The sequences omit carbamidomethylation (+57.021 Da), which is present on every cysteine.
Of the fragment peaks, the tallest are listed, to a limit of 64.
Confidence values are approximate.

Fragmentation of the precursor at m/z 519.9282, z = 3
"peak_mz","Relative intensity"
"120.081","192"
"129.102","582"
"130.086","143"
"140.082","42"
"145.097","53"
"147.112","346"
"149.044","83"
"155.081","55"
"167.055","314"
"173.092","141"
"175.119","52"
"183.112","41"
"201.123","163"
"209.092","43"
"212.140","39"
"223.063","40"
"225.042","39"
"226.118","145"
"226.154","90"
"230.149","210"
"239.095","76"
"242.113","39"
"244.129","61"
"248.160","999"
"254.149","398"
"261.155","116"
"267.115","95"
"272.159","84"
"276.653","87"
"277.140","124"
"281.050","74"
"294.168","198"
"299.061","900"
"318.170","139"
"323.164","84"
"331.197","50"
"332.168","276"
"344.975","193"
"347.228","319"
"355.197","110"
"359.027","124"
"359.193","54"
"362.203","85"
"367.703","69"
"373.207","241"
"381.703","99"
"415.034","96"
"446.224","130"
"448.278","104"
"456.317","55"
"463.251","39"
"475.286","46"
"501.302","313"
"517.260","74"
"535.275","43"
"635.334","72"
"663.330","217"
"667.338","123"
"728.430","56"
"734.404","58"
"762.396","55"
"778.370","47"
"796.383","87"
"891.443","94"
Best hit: HRPGSQVEFGTTNK, secure, 99%
Precursor error: -4.3 ppm; Matched intensity: 39%; Protein match: Protein PRRC2A (Prrc2a, Q7TSC1); Location: 1753-1766; Neutral mass: 1556.763 Da; Cleavage: one end was not made by the enzyme
Matched peaks: [(129.10, "y1-H2O"), (147.11, "y1"), (332.17, "b6 2+"), (373.21, "b3-H2O"), (663.33, "b6"), (294.17, "b2"), (120.08, "immonium F"), (130.09, "y1-NH3"), (173.09, "y3-NH3 2+"), (446.22, "b8 2+"), (277.14, "b2-NH3"), (667.34, "y6"), (261.16, "y2"), (381.70, "b7 2+"), (891.44, "b8"), (796.38, "y7"), (362.20, "y3"), (323.16, "b6-H2O 2+"), (517.26, "b5-H2O"), (635.33, "a6"), (244.13, "y2-NH3"), (734.40, "a7"), (762.40, "b7"), (778.37, "y7-H2O"), (535.28, "b5"), (242.11, "internal-PGS"), (463.25, "y4")]

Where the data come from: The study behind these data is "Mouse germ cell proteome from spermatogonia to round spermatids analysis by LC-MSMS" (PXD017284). The material is from Mus musculus. Cleavage enzyme: trypsin. MS instrument: Q Exactive HF | fragmentation: HCD.